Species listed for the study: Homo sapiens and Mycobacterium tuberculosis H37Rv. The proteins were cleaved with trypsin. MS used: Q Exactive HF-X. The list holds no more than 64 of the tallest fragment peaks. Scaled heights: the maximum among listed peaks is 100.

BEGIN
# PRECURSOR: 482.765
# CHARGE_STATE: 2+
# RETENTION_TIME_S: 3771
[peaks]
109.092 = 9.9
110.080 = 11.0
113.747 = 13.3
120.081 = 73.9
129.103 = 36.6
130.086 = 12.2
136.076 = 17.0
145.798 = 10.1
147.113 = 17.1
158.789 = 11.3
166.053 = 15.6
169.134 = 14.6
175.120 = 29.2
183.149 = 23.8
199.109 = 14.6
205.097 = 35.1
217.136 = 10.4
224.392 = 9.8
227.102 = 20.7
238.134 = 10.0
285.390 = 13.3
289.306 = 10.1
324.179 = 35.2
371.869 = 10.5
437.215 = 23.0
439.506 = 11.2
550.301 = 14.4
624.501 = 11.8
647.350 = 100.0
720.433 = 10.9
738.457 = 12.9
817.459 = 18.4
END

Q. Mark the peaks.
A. 120.081 (imm(F)) | 175.120 (y1) | 205.097 (b2) | 324.179 (y5++) | 437.215 (y3) | 550.301 (y4) | 647.350 (y5) | 817.459 (y7)

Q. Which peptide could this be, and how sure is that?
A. FGLPLFDR - near certain, 99%

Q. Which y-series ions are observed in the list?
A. y1, y3, y4, y5 and y7.

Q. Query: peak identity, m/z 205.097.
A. m/z 205.097, ion b2, the first 2 residues (FG), charge 1+.

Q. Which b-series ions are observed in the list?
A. b2.

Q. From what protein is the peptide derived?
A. Uncharacterized membrane protein Rv2637 (Rv2637, P9WP07, Mycobacterium tuberculosis), residues 79 to 86.